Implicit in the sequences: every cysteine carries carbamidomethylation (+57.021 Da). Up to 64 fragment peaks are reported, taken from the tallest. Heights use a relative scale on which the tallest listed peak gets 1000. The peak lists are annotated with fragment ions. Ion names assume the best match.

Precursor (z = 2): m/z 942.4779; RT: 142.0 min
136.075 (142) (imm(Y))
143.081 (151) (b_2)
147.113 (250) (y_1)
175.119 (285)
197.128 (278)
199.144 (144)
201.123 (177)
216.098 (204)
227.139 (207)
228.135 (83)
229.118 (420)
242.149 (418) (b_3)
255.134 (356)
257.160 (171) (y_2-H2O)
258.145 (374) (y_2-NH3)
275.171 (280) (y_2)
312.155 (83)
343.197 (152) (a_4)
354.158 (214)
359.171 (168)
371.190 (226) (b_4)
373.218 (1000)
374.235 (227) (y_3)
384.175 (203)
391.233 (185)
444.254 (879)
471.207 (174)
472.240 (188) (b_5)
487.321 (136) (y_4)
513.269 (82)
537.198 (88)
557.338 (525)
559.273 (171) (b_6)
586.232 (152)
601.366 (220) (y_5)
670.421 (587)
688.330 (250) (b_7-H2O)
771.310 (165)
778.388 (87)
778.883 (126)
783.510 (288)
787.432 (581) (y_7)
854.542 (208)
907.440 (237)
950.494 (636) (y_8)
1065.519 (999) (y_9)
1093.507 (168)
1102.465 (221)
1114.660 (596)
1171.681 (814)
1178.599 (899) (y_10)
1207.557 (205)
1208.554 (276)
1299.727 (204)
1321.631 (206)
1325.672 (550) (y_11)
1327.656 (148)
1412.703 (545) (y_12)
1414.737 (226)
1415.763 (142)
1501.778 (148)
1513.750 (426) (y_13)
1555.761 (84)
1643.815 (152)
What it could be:
1. AAVETSFLDYGENLVQK (prob. 0.90)
Modified residues: none | Calculated monoisotopic mass: 1882.9313 Da | Intensity explained: 42% | Source protein: Separin (ESPL1, Q14674) | Position in protein: 964-980 | Protein's organism: Homo sapiens | Order not fixed by the main ion series: G11-E12

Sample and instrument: Organism: Homo sapiens. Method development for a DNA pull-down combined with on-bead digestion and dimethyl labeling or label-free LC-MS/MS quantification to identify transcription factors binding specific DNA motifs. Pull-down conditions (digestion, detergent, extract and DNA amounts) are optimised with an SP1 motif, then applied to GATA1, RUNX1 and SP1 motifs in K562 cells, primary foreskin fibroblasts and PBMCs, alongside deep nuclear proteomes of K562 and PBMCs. Conditions of this sample: strain: K562; treatment: none (nuclear proteome); extract: nuclear extract, FASP digest; method: label-free, SAX fractionation; fraction: SAX pH 3. The digest was prepared with trypsin. The fragmentation method was HCD.